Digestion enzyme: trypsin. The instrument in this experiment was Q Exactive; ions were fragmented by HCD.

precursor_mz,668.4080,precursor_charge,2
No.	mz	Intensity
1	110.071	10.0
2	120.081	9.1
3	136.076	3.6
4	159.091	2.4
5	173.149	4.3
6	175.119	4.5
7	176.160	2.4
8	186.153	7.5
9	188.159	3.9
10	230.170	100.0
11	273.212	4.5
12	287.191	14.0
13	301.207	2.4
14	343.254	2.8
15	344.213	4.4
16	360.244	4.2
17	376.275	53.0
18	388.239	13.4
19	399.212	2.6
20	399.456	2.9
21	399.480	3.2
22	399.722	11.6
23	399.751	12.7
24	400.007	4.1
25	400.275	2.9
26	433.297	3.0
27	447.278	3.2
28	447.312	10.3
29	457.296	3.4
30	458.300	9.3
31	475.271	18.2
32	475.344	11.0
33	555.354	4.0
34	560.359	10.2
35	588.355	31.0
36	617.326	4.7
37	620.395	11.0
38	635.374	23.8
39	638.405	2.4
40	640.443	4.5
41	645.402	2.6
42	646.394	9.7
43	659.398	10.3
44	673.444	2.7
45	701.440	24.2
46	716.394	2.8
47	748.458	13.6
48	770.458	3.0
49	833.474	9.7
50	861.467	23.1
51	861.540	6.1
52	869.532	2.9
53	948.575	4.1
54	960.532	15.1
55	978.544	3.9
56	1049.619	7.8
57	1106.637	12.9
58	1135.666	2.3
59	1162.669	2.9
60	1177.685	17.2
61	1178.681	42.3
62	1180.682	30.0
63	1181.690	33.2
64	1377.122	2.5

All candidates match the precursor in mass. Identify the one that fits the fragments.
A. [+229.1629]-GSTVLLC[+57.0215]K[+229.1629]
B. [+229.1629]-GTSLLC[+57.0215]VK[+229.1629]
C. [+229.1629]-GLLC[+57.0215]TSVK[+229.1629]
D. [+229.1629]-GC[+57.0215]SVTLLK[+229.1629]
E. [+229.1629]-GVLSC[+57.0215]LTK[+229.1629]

Answer: B
Matches (b and y ions) = 6 for A, 14 for B, 7 for C, 4 for D and 4 for E.

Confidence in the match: 99%
Fragment annotation: 376.275 (y_1) | 475.344 (y_2) | 635.374 (y_3) | 748.458 (y_4) | 861.540 (y_5) | 948.575 (y_6) | 1049.619 (y_7) | 287.191 (b_1) | 388.239 (b_2) | 475.271 (b_3) | 588.355 (b_4) | 701.440 (b_5) | 861.467 (b_6) | 960.532 (b_7) | 360.244 (a_2) | 447.278 (a_3) | 560.359 (a_4) | 673.444 (a_5) | 833.474 (a_6) | 659.398 (precursor-H2O 2+) | 230.170 (tag ion)